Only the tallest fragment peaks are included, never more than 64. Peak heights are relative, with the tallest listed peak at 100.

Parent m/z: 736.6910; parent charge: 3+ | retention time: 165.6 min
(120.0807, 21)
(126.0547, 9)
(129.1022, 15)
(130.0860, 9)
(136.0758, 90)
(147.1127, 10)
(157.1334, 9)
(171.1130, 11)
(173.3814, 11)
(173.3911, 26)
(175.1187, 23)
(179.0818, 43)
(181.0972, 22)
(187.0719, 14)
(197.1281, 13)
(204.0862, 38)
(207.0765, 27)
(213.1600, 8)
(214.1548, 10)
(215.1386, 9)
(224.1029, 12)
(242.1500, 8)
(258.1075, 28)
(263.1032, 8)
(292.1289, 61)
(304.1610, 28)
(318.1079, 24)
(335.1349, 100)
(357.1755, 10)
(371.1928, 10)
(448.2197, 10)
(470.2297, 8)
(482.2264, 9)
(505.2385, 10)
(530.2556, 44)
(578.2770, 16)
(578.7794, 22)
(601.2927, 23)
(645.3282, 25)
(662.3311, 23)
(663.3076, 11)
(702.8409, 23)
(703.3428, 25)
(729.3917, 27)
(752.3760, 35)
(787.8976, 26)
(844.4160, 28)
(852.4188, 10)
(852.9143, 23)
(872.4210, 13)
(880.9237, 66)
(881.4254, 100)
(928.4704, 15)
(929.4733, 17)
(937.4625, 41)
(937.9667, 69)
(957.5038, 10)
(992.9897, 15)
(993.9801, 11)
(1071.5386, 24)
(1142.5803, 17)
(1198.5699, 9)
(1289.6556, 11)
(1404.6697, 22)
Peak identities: 175.1187 (y1 +R); 304.1610 (y2 +E); 530.2556 (y4 +PE); 601.2927 (y5 +A); 729.3917 (y6 +K); 844.4160 (y7 +D); 957.5038 (y8 +I); 1071.5386 (y9 +N); 1142.5803 (y10 +A); 1289.6556 (y11 +F); 645.3282 (y11++); 1404.6697 (y12 +D); 702.8409 (y12++); 752.3760 (y13++ +V); 787.8976 (y14++ +A); 852.4188 (y15++ +E); 880.9237 (y16++ +G); 937.4625 (y17++ +L); 207.0765 (b1 +(+43.01)-Y); 335.1349 (b2 +Q); 448.2197 (b3 +L); 505.2385 (b4 +G); 872.4210 (y16-NH3++); 928.4704 (y17-H2O++); 992.9897 (y18-NH3++); 318.1079 (b2-NH3); 179.0818 (a1); 171.1130 (internal-LG); 187.0719 (internal-GE); 214.1548 (internal-QL-CO); 242.1500 (internal-QL); 258.1075 (internal-GEA); 263.1032 (internal-DF); 357.1755 (internal-GEAV); 371.1928 (internal-LGEA); 120.0807 (imm F); 136.0758 (imm Y); 703.3428 (y12++ isotope); 881.4254 (y16++ isotope); 937.9667 (y17++ isotope)
First choice: (+43.01)-YQLGEAVDFANIDKAPEER (prob. 0.80)
Neutral mass: 2207.051 Da

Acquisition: Experimental condition: organism: human gut microbiota; material: fecal microbes (stool). The protease here was trypsin. Acquired on Orbitrap Fusion with HCD.